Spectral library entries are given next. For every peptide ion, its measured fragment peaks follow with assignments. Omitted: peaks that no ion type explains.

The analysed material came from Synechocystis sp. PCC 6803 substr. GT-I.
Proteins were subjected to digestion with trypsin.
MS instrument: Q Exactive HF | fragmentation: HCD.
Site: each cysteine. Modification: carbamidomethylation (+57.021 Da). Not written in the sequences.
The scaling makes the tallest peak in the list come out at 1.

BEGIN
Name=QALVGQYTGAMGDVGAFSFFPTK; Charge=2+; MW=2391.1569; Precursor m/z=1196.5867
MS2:
2079.990 (0.15) = y20
2030.947 (0.07) = b20-NH3
1980.918 (0.59) = y19
1963.889 (0.08) = y19-NH3
1923.899 (0.07) = y18
1906.879 (0.09) = y18-NH3
1795.839 (0.53) = y17
1632.774 (0.67) = y16
1531.727 (0.66) = y15
1474.706 (0.19) = y14
1403.669 (0.44) = y13
1272.626 (0.58) = y12
1215.609 (0.12) = y11
1188.082 (0.34) = parent-NH3 2+
1187.589 (0.20) = parent-H2O 2+
1100.578 (0.44) = y10
1001.509 (0.48) = y9
944.489 (0.11) = y8
873.451 (0.22) = y7
861.445 (0.06) = b8
844.425 (0.07) = b8-NH3
760.399 (0.08) = b7
743.374 (0.25) = b7-NH3
726.383 (0.31) = y6
639.349 (0.11) = y5
597.338 (0.11) = b6
580.310 (0.15) = b6-NH3
579.327 (0.08) = b6-H2O
492.282 (0.34) = y4
469.276 (0.14) = b5
452.250 (0.18) = b5-NH3
412.255 (0.19) = b4
395.228 (0.28) = b4-NH3
394.244 (0.14) = b4-H2O
384.262 (0.08) = a4
345.213 (0.89) = y3
327.203 (0.07) = y3-H2O
313.187 (1.00) = b3
296.161 (0.21) = b3-NH3
295.177 (0.13) = b3-H2O
285.192 (0.13) = a3
285.156 (0.16) = int VGQ
284.197 (0.08) = int ALV
248.161 (0.09) = y2
213.160 (0.07) = int LV
200.103 (0.40) = b2
186.088 (0.11) = int GQ
185.165 (0.07) = int LV-CO
182.093 (0.09) = b2-H2O
172.109 (0.10) = a2
END
Confidence in the match: almost certain, 99%

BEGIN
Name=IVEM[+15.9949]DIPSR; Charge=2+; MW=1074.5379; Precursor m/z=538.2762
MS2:
898.459 (0.11) = y8-CH4SO
863.393 (0.48) = y7
799.396 (0.39) = y7-CH4SO
734.349 (0.15) = y6
587.315 (0.26) = y5
472.289 (0.28) = y4
359.204 (0.95) = y3
213.160 (0.24) = b2
185.165 (0.94) = a2
175.119 (0.08) = y1
86.097 (1.00) = immonium L/I
END
Confidence in the match: almost certain, 99%

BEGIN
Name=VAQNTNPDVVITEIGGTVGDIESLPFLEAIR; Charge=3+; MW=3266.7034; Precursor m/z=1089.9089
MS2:
1773.932 (0.14) = y17
1755.925 (0.03) = y17-H2O
1716.915 (0.08) = y16
1558.849 (0.11) = y14
1494.780 (0.04) = b14
1459.779 (0.71) = y13
1402.760 (0.16) = y12
1381.698 (0.08) = b13
1363.679 (0.03) = b13-H2O
1287.726 (0.11) = y11
1174.646 (0.47) = y10
1151.608 (0.11) = b11
1134.579 (0.04) = b11-NH3
1045.604 (0.39) = y9
1038.523 (0.17) = b10
1021.503 (0.05) = b10-NH3
958.570 (0.18) = y8
939.455 (0.15) = b9
922.427 (0.05) = b9-NH3
921.446 (0.03) = b9-H2O
845.488 (1.00) = y7
828.462 (0.04) = y7-NH3
628.306 (0.20) = b6
611.280 (0.05) = b6-NH3
610.295 (0.05) = b6-H2O
601.363 (0.03) = y5
514.259 (0.05) = b5
488.284 (0.05) = y4
413.214 (0.03) = b4
359.240 (0.08) = y3
END
Confidence in the match: almost certain, 99%